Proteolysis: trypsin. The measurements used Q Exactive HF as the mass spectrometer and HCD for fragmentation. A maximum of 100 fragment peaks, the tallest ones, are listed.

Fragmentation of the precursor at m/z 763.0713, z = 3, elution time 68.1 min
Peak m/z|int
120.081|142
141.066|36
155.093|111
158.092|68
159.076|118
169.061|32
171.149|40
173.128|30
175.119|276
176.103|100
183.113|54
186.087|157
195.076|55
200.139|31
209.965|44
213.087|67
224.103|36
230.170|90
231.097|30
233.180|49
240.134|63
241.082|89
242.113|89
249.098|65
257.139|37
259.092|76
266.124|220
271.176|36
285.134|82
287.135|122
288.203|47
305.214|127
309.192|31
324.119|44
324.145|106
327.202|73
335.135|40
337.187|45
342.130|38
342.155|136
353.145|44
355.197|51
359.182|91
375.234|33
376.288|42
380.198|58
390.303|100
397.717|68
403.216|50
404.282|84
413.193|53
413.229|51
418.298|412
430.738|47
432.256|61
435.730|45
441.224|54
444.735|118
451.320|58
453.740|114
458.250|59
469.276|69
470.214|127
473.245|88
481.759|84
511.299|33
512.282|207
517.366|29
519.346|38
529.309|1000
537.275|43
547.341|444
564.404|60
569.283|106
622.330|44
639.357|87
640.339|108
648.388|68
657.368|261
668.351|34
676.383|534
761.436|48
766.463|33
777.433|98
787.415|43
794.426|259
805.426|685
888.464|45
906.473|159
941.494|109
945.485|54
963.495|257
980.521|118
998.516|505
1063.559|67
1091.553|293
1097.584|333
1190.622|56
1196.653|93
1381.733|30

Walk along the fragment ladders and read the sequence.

The precursor, m/z 763.0713 with charge state 3+, has neutral mass 2286.192 Da.

y ladder, starting at 19.018 for water plus a proton, read from the C-terminus:
y1 175.119: +156.101 = R
y2 288.203: +113.084 = L/I
y3 375.234: +87.031 = S
y4 432.256: +57.022 = G
y5 529.309: +97.053 = P
y6 657.368: +128.059 = Q
y7 794.426: +137.058 = H
y8 941.494: +147.068 = F
y9 998.516: +57.022 = G
y10 1097.584: +99.068 = V
y11 1196.653: +99.069 = V
y13 1381.733: +185.080 = a mass that would fit A + N, or G + Q
Taking the last y ion from MH+ leaves 905.47 = an unassigned stretch

b series (read from the N-terminus; start 1.007, a proton):
b1 418.298: +417.291 = L/I with the terminal +304.21
b2 547.341: +129.043 = E
b3 676.383: +129.042 = E
b4 805.426: +129.043 = E
b5 906.473: +101.047 = T
b6 963.495: +57.022 = G
b7 1091.553: +128.058 = Q
b8 1190.622: +99.069 = V

(+304.21)-LEEETGQVVGFHQPGSIR is the matched peptide, and its calculated mass is 2286.193 Da. Note that the steps do not separate L from I.

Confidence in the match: 99%
Fragment assignments: imm F 120.081, int(TG-H2O) 141.066, y(1)-NH3 158.092, int(TG) 159.076, y(1) 175.119, int(GQ) 186.087, int(ET-H2O) 213.087, int(PGS-H2O) 224.103, int(ET) 231.097, int(EE-H2O) 241.082, int(PGS) 242.113, int(FH-CO) 257.139, int(EE) 259.092, int(HQ) 266.124, y(2)-NH3 271.176, int(FH) 285.134, int(TGQ) 287.135, y(2) 288.203, cleaved tag 305.214, int(QVV) 327.202, int(GFH) 342.155, int(PGSI) 355.197, y(3) 375.234, a(1) 390.303, y(7)++ 397.717, int(FHQ) 413.193, b(1) 418.298, y(4) 432.256, int(VGFH) 441.224, int(GFHQ) 470.214, y(5)-H2O 511.299, y(5)-NH3 512.282, a(2) 519.346, y(5) 529.309, b(2) 547.341, y(6)-H2O 639.357, y(6)-NH3 640.339, a(3) 648.388, y(6) 657.368, b(3) 676.383, a(4) 777.433, b(4)-H2O 787.415, y(7) 794.426, b(4) 805.426, b(5)-H2O 888.464, b(5) 906.473, y(8) 941.494, b(6)-H2O 945.485, b(6) 963.495, y(9) 998.516, a(7) 1063.559, b(7) 1091.553, y(10) 1097.584, b(8) 1190.622, y(11) 1196.653, y(13) 1381.733